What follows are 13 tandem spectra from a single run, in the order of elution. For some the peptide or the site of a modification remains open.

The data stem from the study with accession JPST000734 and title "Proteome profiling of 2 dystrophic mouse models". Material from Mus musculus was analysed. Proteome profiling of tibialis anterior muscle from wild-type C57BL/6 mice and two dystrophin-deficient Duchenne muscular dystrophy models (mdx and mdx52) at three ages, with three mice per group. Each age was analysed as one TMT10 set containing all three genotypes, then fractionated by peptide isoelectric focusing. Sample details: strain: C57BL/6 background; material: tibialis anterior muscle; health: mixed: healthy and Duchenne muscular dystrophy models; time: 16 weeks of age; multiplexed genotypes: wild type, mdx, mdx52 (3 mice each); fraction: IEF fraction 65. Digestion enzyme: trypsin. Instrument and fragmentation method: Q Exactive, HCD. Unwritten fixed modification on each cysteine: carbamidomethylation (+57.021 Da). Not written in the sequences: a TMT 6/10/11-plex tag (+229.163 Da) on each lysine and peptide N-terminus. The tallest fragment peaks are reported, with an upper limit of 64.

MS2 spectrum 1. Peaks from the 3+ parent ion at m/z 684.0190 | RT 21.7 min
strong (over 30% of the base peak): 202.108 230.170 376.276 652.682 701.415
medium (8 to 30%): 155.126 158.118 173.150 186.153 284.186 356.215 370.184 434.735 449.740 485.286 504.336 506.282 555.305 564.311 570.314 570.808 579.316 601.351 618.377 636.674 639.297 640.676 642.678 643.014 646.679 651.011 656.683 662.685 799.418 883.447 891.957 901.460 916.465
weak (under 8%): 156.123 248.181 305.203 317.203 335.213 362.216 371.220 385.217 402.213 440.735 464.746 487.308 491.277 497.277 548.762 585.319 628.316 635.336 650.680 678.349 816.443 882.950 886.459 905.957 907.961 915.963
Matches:
* SSKELEDM(ox)NQK and a calcium ion in place of two protons (+37.947 Da), position not fixed by the fragments: 0.40
What each peak is: 230.170 whole tag; 317.203 b1+; 376.276 y1+; 464.746 b4++; 487.308 y2-NH3+; 504.336 y2+; 601.351 y3-NH3+; 618.377 y3+; 662.685 precursor-CH4SO+++; 678.349 precursor-NH3+++; 701.415 y4-CH4SO+; 816.443 y5-CH4SO+

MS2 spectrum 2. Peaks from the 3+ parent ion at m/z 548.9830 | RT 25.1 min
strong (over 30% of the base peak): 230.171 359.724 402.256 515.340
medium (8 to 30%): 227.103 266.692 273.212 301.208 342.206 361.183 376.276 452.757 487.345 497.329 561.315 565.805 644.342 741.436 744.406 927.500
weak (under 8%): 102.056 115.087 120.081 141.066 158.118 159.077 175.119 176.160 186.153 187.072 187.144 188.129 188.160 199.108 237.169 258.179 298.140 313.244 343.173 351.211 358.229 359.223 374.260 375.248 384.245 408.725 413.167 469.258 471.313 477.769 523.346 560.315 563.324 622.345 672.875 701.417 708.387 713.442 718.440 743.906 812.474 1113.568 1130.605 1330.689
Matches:
* ASKSQDRK with a calcium ion in place of two protons (+37.947 Da); the site is not settled: 0.45
What each peak is: 230.171 whole tag; 258.179 y2-NH3++; 266.692 y2++; 273.212 a1+; 301.208 b1+; 376.276 y1+; 672.875 y7++; 1113.568 b6+

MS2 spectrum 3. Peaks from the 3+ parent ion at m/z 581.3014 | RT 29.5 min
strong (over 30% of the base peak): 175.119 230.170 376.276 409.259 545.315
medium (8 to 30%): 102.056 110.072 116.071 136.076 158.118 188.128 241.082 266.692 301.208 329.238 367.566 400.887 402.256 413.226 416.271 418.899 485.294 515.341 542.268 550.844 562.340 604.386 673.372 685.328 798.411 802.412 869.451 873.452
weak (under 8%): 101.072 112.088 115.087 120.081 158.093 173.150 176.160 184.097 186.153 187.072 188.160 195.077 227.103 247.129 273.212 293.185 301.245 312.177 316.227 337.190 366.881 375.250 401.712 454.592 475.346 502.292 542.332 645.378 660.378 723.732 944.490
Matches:
* VSEQEAALE(me)ETHR: 0.85
Modified residues: methylation on E9
Elemental formula: C70[13C]4H121N20[15N]O27
Bonds covered: 12 of 12
Protein match: Dystrophin (Dmd, P11531)
Protein positions: 2670-2682
Residues whose order the peaks leave open: none
What each peak is: 101.072 Q immonium; 102.056 E immonium; 110.072 H immonium; 112.088 R-NH3 immonium; 158.093 y1-NH3+; 175.119 y1+; 230.170 whole tag; 301.245 a1+; 312.177 y2+; 329.238 b1+; 413.226 y3+; 416.271 b2+; 542.268 y4+; 545.315 b3+; 645.378 a4+; 673.372 b4+; 685.328 y5+; 798.411 y6+; 802.412 b5+; 869.451 y7+; 873.452 b6+; 944.490 b7+

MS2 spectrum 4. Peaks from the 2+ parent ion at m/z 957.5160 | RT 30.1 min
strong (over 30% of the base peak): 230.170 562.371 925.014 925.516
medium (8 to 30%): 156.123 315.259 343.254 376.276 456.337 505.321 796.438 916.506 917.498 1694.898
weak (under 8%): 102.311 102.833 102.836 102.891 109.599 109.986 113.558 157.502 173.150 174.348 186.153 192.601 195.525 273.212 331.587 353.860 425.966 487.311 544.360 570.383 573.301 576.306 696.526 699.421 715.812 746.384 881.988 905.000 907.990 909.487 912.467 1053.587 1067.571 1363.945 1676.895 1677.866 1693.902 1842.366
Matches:
* ILNEM(ox)RDQYEK selected as M+1: 0.99
Modified residues: oxidation on M5
Elemental formula: C77[13C]8H139N19[15N]2O26S
Bonds covered: 8 of 10
Residues whose order the peaks leave open: R6-D7, Q8-Y9
What each peak is: 230.170 whole tag; 315.259 a1+; 343.254 b1+; 376.276 y1+; 456.337 b2+; 487.311 y2-H2O+; 505.321 y2+; 570.383 b3+; 699.421 b4+; 796.438 y4+; 925.014 precursor-CH4SO++; 925.516 precursor-CH4SO++ M+1; 1053.587 b7-CH4SO+; 1067.571 y6+

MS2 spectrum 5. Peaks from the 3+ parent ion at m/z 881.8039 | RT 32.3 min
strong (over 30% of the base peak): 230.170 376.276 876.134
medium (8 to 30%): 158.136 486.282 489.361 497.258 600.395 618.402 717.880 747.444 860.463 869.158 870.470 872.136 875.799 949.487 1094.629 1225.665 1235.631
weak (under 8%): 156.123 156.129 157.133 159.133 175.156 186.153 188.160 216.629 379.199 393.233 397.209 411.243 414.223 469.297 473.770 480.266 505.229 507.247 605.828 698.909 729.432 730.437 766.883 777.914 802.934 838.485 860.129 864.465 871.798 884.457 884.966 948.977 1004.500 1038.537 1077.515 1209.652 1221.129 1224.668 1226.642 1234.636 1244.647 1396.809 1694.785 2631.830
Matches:
* YSQKEDKYEEEIK with a calcium ion in place of two protons (+37.947 Da); the site is not settled: 0.90
What each peak is: 230.170 whole tag; 376.276 y1+; 393.233 b1+; 480.266 b2+; 489.361 y2+; 600.395 y3-H2O+; 618.402 y3+; 698.909 y7++; 729.432 y4-H2O+; 747.444 y4+; 766.883 y8-NH3++; 802.934 b7++; 875.799 precursor-H2O+++; 876.134 precursor-NH3+++; 884.457 b8++; 884.966 b8++ M+1; 948.977 b9++; 1004.500 b10-H2O++; 1094.629 b5+; 1396.809 y7+

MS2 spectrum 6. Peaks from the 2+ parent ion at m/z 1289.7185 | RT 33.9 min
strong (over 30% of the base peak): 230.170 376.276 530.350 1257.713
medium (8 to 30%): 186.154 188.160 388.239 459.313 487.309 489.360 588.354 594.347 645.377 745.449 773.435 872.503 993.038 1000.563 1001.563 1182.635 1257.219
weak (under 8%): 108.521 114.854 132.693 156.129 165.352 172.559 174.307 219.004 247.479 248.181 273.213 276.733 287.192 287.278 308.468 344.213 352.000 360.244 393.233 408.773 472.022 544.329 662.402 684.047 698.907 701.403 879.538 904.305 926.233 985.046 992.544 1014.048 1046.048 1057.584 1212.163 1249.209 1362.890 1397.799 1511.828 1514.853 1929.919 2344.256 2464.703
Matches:
* GTVTGQVQGPEEKVDAM(ox)K selected as M+1: 0.99
Modified residues: oxidation on M17
Elemental formula: C102[13C]12H192N25[15N]3O36S
Bonds covered: 11 of 17
Protein match: Acylphosphatase-2 (Acyp2, P56375)
Protein positions: 53-70
Residues whose order the peaks leave open: P10-D15, A16-M17
What each peak is: 230.170 whole tag; 287.192 b1+; 360.244 a2+; 376.276 y1+; 388.239 b2+; 459.313 a3+; 487.309 b3+; 530.350 y3-CH4SO+; 588.354 b4+; 594.347 y3+; 645.377 b5+; 701.403 int. EKVD; 773.435 b6+; 872.503 b7+; 992.544 b15++; 993.038 b15++ M+1; 1000.563 b8+; 1001.563 b8+ M+1; 1057.584 b9+; 1257.219 precursor-CH4SO++; 1257.713 precursor-CH4SO++ M+1

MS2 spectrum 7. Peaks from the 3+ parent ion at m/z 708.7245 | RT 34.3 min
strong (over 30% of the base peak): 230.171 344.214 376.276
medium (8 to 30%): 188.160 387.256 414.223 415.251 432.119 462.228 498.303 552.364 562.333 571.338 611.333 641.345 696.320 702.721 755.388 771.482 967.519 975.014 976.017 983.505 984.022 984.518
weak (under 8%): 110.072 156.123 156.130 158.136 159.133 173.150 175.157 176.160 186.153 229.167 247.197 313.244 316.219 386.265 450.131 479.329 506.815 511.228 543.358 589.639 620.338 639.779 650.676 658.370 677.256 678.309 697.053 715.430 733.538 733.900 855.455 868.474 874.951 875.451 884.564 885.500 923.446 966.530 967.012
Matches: unidentified

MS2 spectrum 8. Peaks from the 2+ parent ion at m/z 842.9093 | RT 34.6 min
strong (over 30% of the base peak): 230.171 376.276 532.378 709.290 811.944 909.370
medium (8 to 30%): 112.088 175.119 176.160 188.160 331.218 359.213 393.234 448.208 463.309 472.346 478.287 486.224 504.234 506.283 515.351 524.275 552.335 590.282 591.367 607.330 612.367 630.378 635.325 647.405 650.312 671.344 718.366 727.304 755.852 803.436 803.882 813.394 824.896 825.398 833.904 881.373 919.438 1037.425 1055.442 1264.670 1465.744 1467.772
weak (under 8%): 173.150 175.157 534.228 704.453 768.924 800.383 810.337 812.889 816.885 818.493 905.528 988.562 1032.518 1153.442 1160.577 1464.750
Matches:
* YMFEAEDKR + a calcium ion in place of two protons (+37.947 Da) (site open): 0.90
Protein match: Titin (Ttn, A2ASS6)
Protein positions: 13698-13706
What each peak is: 112.088 R-NH3 immonium; 175.119 y1+; 230.171 whole tag; 393.234 b1+; 515.351 y2-NH3+; 524.275 b2+; 532.378 y2+; 630.378 y3-NH3+; 647.405 y3+; 671.344 b3+; 755.852 b8++; 833.904 precursor-H2O++; 881.373 a5+; 909.370 b5+; 1153.442 b7+

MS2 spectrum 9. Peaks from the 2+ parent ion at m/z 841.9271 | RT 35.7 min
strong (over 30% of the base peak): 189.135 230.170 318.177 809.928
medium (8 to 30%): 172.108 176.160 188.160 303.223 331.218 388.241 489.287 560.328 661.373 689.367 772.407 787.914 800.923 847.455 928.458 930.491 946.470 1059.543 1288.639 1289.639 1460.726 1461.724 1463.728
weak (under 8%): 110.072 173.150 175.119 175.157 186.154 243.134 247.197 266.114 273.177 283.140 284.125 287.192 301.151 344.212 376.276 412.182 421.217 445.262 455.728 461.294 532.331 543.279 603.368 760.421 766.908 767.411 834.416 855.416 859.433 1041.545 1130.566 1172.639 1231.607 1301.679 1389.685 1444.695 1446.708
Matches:
* TGTAEM(ox)SSILEE(me)R: 0.60
* TGTAEM(ox)SSILEER(me): 0.30
Protein match: ATP synthase F(1) complex subunit alpha, mitochondrial (Atp5f1a, Q03265)
Protein positions: 46-58
What each peak is (best match): 175.119 y1+; 230.170 whole tag; 301.151 y2-NH3+; 303.223 a1+; 318.177 y2+; 331.218 b1+; 388.241 b2+; 461.294 a3+; 489.287 b3+; 532.331 a4+; 543.279 y4-NH3+; 560.328 b4+; 661.373 a5+; 689.367 b5+; 760.421 y6+; 772.407 b6-CH4SO+; 809.928 precursor-CH4SO++; 847.455 y7+; 859.433 b7-CH4SO+; 930.491 y8-CH4SO+; 946.470 b8-CH4SO+; 1130.566 y10-CH4SO+; 1172.639 b10-CH4SO+; 1288.639 y12-CH4SO+; 1289.639 y12-CH4SO+ M+1; 1301.679 b11-CH4SO+

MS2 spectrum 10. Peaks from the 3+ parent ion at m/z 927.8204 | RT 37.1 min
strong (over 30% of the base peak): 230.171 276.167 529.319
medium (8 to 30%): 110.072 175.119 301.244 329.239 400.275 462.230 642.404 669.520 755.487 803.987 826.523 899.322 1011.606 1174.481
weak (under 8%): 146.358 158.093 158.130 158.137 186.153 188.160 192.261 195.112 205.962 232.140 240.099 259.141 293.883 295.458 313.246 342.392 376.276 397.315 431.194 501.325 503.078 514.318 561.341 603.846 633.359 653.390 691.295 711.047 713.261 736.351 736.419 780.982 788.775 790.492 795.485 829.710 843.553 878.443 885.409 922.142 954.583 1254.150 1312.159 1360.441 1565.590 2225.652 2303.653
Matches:
* VAELLAQGHTKPPECNDADTR selected as M+1: 0.99
Modified residues: only the fixed ones
Elemental formula: C112[13C]8H196N32[15N]2O39S
Bonds covered: 13 of 20
Protein match: F-box/WD repeat-containing protein 5 (Fbxw5, Q9QXW2)
Protein positions: 330-350
Residues whose order the peaks leave open: H9-K11, P12-C15, N16-D17, A18-D19
What each peak is: 110.072 H immonium; 158.093 y1-NH3+; 175.119 y1+; 195.112 int. PP; 230.171 whole tag; 259.141 y2-NH3+; 276.167 y2+; 301.244 a1+; 329.239 b1+; 400.275 b2+; 462.230 y4+; 501.325 a3+; 529.319 b3+; 642.404 b4+; 653.390 int. GHTK; 691.295 y6+; 713.261 int. PPECND; 755.487 b5+; 803.987 b11++; 826.523 b6+; 954.583 b7+; 1011.606 b8+; 1174.481 y10+

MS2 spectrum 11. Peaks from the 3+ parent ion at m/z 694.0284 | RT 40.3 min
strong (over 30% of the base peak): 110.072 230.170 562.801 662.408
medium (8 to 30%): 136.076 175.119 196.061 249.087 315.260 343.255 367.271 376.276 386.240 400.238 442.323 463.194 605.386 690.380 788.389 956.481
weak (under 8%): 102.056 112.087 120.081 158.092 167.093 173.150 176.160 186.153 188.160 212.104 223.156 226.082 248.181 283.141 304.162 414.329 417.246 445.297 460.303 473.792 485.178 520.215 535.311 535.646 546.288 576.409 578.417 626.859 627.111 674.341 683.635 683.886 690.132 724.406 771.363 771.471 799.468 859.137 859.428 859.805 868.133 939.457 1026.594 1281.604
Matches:
* IVYGHLD(-h2o)DPANQEIER: 0.50
* IVYGHLDD(-h2o)PANQEIER: 0.40
Protein match: Aconitate hydratase, mitochondrial (Aco2, Q99KI0)
Protein positions: 69-84
What each peak is (best match): 102.056 E immonium; 110.072 H immonium; 112.087 R-NH3 immonium; 136.076 Y immonium; 158.092 y1-NH3+; 175.119 y1+; 230.170 whole tag; 283.141 int. PAN; 304.162 y2+; 315.260 a1+; 343.255 b1+; 400.238 b5++; 414.329 a2+; 417.246 y3+; 442.323 b2+; 463.194 int. HLD(-h2o)D; 546.288 y4+; 562.801 b8++; 605.386 b3+; 662.408 b4+; 674.341 y5+; 771.363 y6-NH3+; 771.471 a5+; 788.389 y6+; 799.468 b5+; 859.428 y7+; 939.457 y8-NH3+; 956.481 y8+; 1281.604 y11+

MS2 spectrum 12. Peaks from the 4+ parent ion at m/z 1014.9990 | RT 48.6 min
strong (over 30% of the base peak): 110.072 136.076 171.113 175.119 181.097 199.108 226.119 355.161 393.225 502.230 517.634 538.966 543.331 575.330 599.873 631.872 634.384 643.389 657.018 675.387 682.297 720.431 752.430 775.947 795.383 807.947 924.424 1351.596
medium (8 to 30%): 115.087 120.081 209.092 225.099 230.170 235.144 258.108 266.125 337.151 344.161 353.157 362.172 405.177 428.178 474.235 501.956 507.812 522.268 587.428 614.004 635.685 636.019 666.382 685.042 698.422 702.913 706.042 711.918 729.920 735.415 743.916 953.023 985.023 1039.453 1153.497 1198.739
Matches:
* KLCM(ox)AALSHQPQEFPTYVEPTNDEICEAFR selected as M+1: 0.99
Modified residues: oxidation on M4
Elemental formula: C172[13C]8H277N43[15N]2O55S3
Bonds covered: 18 of 29
Protein match: Vitamin D-binding protein (Gc, P21614)
Protein positions: 120-149
Residues whose order the peaks leave open: L2-A6, P11-Q12, P15-E19, P20-T21, A28-F29
What each peak is: 110.072 H immonium; 120.081 F immonium; 136.076 Y immonium; 171.113 int. PT-CO; 175.119 y1+; 181.097 int. PT-H2O; 199.108 int. PT; 225.099 int. SH; 226.119 int. QP; 230.170 whole tag; 258.108 int. QE; 266.125 int. HQ; 337.151 int. PQE-H2O; 344.161 int. PTY-H2O; 353.157 int. SHQ; 355.161 int. PQE; 362.172 int. PTY; 393.225 y3+; 405.177 int. QEF; 428.178 int. PTND; 502.230 int. PQEF; 522.268 y4+; 538.966 b10+++; 575.330 b6++; 587.428 b1+; 614.004 b12+++; 631.872 b7++; 657.018 b13+++; 666.382 b8-H2O++; 675.387 b8++; 682.297 y5+; 706.042 b14+++; 743.916 b9++; 795.383 y6+; 807.947 b10++; 924.424 y7+; 985.023 b13++; 1039.453 y8+; 1153.497 y9+; 1198.739 b7-CH4SO+; 1351.596 y11+

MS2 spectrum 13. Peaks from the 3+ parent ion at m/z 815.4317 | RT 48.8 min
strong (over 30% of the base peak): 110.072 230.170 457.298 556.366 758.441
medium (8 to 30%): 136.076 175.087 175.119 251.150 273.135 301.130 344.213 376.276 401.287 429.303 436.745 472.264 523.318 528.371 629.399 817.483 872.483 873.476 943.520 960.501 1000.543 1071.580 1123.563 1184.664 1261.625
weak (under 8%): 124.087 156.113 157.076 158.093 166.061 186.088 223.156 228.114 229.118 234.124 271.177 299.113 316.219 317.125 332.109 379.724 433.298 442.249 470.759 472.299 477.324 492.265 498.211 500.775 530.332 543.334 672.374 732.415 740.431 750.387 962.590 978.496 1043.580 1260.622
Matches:
* NLVW(ox)NAGALHYSDEVEIIR: 0.75
What each peak is: 110.072 H immonium; 136.076 Y immonium; 158.093 y1-NH3+; 175.119 y1+; 186.088 int. NA; 223.156 int. LH-CO; 229.118 int. EV; 230.170 whole tag; 251.150 int. LH; 271.177 y2-NH3+; 273.135 int. HY-CO; 301.130 int. HY; 316.219 a1+; 317.125 int. W(ox)N; 332.109 int. SDE; 344.213 b1+; 379.724 y6++; 401.287 y3+; 429.303 a2+; 457.298 b2+; 528.371 a3+; 530.332 y4+; 556.366 b3+; 629.399 y5+; 740.431 b4-H2O+; 758.441 b4+; 872.483 b5+; 873.476 y7+; 943.520 b6+; 960.501 y8+; 1000.543 b7+; 1043.580 a8+; 1071.580 b8+; 1123.563 y9+; 1184.664 b9+; 1260.622 y10+; 1261.625 y10+ M+1